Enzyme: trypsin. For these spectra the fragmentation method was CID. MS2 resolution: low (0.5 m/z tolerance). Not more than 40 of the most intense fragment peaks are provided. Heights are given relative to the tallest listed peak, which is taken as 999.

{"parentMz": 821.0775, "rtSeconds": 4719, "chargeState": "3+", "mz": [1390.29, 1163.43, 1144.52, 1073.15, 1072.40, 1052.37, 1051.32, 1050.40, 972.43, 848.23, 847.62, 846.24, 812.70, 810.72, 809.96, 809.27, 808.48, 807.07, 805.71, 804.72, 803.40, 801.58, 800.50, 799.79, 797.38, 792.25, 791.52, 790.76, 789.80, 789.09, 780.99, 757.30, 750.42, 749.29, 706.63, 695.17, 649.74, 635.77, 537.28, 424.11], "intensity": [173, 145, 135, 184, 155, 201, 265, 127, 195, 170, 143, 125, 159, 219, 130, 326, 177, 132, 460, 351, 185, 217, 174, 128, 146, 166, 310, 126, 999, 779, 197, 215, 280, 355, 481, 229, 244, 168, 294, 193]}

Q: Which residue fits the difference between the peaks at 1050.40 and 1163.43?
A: A residue mass of 113.08, that of leucine or isoleucine (L/I), matches the observed gap of 113.03.

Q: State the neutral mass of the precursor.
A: Take the m/z, subtract 1.00728, multiply what remains by 3, and you get 2460.211 Da.

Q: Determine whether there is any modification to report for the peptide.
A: Yes, specifically a TMT 6/10/11-plex tag on the N-terminus.

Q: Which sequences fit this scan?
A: (tmt)-HGGPGPGGPEPELSTITEGSEAR
Posterior probability: 99%

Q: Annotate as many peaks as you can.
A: y7 749.29, y10 1050.40, y11 1163.43, y13(2+) 695.17, y15(2+) 808.48, b2 424.11, b7 789.09, b8 846.24, b10 1072.40, b12(2+) 649.74, b13(2+) 706.63, b15(2+) 800.50, b18(2+) 972.43, b22(2+) 1144.52, b15-H2O(2+) 791.52